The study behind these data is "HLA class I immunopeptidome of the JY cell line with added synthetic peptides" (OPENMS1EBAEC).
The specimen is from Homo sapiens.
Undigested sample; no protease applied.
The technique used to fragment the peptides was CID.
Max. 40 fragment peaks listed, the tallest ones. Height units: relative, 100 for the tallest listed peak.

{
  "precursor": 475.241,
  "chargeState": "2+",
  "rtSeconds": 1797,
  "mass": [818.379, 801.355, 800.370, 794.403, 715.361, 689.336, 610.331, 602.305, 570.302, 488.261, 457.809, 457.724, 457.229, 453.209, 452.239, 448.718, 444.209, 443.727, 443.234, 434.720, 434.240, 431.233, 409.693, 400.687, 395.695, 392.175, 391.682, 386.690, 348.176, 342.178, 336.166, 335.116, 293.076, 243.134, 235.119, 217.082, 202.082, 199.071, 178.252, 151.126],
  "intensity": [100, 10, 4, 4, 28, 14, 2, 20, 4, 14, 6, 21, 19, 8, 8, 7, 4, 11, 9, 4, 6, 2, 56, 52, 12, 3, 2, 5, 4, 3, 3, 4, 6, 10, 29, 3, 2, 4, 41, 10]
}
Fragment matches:
y(3) +SEL 348.176
y(7) 715.361
b(2) +HP 235.119
b(5) +GPV 488.261
b(6) +N 602.305
b(7) +S 689.336
b(8) +E 818.379
b(8)++ 409.693
y(2)-H2O 243.134
y(4)-H2O 444.209
y(8)-H2O 794.403
b(7)-H2O++ 336.166
b(8)-H2O 800.370
b(8)-NH3 801.355
b(8)-H2O++ 400.687
int SE-H2O 199.071
int NS 202.082
int SE 217.082
Likeliest peptide: HPGPVNSEL (confident)
Elemental formula: C41H64N12O14
Theoretical neutral mass: 948.4665 Da
Bond coverage: 5 of 8
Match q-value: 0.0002
Neutral mass: 948.467 Da